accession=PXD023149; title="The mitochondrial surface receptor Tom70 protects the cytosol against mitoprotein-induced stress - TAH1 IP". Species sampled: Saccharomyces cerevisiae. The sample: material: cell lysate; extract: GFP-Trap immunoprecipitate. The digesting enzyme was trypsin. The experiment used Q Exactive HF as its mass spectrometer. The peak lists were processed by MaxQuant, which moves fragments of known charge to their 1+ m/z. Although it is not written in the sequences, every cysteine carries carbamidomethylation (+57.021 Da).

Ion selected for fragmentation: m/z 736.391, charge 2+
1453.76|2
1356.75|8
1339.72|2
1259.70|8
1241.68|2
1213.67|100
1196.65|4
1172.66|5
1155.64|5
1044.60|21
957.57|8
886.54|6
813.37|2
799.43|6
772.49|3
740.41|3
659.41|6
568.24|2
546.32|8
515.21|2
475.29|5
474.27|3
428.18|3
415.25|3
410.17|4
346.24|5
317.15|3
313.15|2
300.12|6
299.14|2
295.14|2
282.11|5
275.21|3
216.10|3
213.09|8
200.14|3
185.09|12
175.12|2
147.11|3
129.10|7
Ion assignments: y1-H2O 129.10, y1 147.11, a2 185.09, internal-AK 200.14, b2 213.09, internal-SQ 216.10, y2 275.21, b3-H2O 282.11, internal-PSQ-H2O 295.14, b3 300.12, internal-PSQ 313.15, y3 346.24, b4-H2O 410.17, b4 428.18, y4 475.29, b5 515.21, y5 546.32, b6-H2O 568.24, y6 659.41, y7 772.49, b8 813.37, y8 886.54, y9 957.57, y10 1044.60, y11-NH3 1155.64, y11 1172.66, y12-H2O 1241.68, y12 1259.70, y13-NH3 1339.72, y13 1356.75
Potential peptides:
1. DPSQSANLLAEAKK, 99%
Mods: none; Chemical formula: C62H106N18O23; Calculated monoisotopic mass: 1470.7678 Da; Explained intensity: 56%; Source protein: Immunoglobulin G-binding protein A (spa, P38507); Species: Staphylococcus aureus; Cleavage: one end was not made by the enzyme; Residues the ladder does not order: none